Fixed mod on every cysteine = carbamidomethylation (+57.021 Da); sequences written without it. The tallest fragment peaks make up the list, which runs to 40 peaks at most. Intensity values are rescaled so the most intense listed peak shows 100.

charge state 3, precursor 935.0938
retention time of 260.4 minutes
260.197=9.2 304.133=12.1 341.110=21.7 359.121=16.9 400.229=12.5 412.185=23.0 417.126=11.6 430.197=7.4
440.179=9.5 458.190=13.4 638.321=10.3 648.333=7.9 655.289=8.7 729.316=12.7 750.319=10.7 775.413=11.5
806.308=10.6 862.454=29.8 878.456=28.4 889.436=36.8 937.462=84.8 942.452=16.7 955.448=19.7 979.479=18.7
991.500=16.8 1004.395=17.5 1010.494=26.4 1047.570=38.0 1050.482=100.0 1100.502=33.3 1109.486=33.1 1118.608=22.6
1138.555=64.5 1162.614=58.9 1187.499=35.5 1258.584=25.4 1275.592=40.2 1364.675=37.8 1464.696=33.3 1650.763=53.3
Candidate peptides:
  EDNVFVSESFDATSHFESATEDVLK, probability 90%
PTMs: none
Elemental formula: C122H179N29O47
Bond coverage: 10 of 24
Precursor neutral mass: 2802.260 Da
Order not shown by the fragments: E1-N3, F5-V6, S7-E8, S9-S14, A19-V23, L24-K25
What each peak is: 260.197 (y2), 341.110 (b3-H2O), 359.121 (b3), 430.197 (a4), 440.179 (b4-H2O), 458.190 (b4), 638.321 (y11(2+)), 775.413 (y7), 862.454 (y8), 942.452 (y17(2+)), 991.500 (y9), 1050.482 (y19(2+)), 1138.555 (y10), 1258.584 (y11-NH3)

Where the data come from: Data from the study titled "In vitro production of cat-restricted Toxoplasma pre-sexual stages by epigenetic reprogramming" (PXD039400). Organisms in this study: Homo sapiens and Toxoplasma gondii RH. Recorded for this sample: strain: RH AP2XII-1 mAID / AP2XI-2 mAID; material: infected human foreskin fibroblast cells; genotype: AP2XII-1 and AP2XI-2 conditional double knockdown (auxin-inducible degron); treatment: indole-3-acetic acid (AP2 depletion); time: 48 h; medium: DMEM with 10% fetal bovine serum. enzyme=trypsin. Instrument for these spectra: Q Exactive HF.